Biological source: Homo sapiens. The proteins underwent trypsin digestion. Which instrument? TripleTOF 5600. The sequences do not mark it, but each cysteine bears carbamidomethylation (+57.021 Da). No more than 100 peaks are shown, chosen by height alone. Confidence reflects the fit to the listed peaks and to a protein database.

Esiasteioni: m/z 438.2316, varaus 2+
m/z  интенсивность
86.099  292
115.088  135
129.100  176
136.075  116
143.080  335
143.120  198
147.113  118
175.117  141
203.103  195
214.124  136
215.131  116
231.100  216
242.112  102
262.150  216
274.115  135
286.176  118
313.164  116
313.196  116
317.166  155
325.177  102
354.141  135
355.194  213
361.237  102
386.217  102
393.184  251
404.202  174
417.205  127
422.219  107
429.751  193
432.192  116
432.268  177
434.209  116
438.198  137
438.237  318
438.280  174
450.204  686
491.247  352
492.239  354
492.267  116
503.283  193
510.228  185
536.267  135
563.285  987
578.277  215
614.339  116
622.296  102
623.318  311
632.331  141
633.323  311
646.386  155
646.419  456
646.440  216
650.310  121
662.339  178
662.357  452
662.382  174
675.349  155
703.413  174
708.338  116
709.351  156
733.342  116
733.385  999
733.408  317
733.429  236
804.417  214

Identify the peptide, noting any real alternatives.
* AAAVLGMDK [probable, 90%]

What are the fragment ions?
- immonium L/I, 86.099
- a2, 115.088
- b2, 143.080
- y1, 147.113
- y3, 393.184
- y4-18, 432.192
- prec^2+, 438.237
- y4, 450.204
- y5, 563.285
- b7, 614.339
- y6, 662.357
- y7, 733.385
- y8, 804.417